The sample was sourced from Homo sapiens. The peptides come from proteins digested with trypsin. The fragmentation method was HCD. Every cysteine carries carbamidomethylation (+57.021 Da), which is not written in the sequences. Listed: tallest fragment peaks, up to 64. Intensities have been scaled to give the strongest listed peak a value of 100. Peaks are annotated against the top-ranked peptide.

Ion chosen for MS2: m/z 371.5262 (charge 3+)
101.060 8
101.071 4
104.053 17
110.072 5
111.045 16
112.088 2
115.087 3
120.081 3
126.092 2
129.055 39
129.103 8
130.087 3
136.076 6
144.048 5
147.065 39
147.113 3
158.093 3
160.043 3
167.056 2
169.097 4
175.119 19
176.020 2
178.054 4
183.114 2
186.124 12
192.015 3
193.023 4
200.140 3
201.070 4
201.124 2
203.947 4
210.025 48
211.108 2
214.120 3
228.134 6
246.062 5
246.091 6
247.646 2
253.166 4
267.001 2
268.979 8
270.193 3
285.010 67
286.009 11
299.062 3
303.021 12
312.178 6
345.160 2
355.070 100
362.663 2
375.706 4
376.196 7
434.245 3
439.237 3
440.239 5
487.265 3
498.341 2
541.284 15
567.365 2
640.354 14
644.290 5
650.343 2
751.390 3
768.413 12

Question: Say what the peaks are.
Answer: 175.119 -> y1, 104.053 -> immonium M, 541.284 -> y4, 640.354 -> y5, 768.413 -> y6, 376.196 -> y6-17^2, 246.091 -> b2, 312.178 -> y2, 110.072 -> immonium H, 440.239 -> y3, 101.071 -> immonium Q, 375.706 -> y6-18^2, 158.093 -> y1-17, 434.245 -> y7^2, 751.390 -> y6-17, 112.088 -> immonium R-17, 345.160 -> b3

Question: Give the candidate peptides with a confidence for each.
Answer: MNVQVTQHR (confidence 99%)

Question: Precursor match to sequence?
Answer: Calc. m/z 371.5258, error +1.0 ppm.

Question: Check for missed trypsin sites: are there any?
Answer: No site was missed.

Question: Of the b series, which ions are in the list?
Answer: b2 and b3.

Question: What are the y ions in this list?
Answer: y1, y2, y3, y4, y5, y6 and y7.